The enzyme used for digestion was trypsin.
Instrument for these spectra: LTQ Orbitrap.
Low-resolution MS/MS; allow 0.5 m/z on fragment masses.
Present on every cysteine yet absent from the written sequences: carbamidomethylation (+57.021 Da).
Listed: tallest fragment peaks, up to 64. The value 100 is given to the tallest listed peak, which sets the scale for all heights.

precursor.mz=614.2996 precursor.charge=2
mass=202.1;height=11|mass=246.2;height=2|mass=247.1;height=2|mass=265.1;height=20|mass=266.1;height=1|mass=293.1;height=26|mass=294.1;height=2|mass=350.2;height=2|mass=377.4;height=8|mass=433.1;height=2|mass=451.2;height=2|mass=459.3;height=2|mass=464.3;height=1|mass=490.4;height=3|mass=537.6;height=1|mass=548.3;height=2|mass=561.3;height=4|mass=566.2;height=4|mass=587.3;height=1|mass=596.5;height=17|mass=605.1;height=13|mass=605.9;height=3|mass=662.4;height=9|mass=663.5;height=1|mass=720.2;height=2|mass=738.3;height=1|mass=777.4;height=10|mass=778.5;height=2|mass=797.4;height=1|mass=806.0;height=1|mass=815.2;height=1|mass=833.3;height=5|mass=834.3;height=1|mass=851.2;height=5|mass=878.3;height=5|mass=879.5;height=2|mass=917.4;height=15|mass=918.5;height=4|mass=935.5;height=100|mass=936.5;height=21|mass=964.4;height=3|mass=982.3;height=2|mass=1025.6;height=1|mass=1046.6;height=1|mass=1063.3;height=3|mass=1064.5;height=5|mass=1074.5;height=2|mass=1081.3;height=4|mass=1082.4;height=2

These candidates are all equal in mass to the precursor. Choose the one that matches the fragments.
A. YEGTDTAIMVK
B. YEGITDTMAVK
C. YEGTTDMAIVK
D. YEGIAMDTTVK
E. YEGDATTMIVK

YEGTDTAIMVK, option A.

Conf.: 99%
Fragment matches: {"935.5": "y9", "293.1": "b2", "936.5": "y9 13C", "265.1": "a2", "917.4": "y9-H2O", "605.1": "precursor-H2O++", "777.4": "y7", "662.4": "y6", "377.4": "y3", "878.3": "y8", "833.3": "b8-H2O", "851.2": "b8", "1081.3": "b10", "561.3": "y5", "566.2": "b5", "1063.3": "b10-H2O", "964.4": "b9-H2O", "490.4": "y4", "350.2": "b3", "982.3": "b9", "433.1": "b4-H2O", "548.3": "b5-H2O", "451.2": "b4", "778.5": "y7 13C", "879.5": "y8 13C", "1082.4": "b10 13C", "663.5": "y6 13C", "834.3": "b8-H2O 13C"}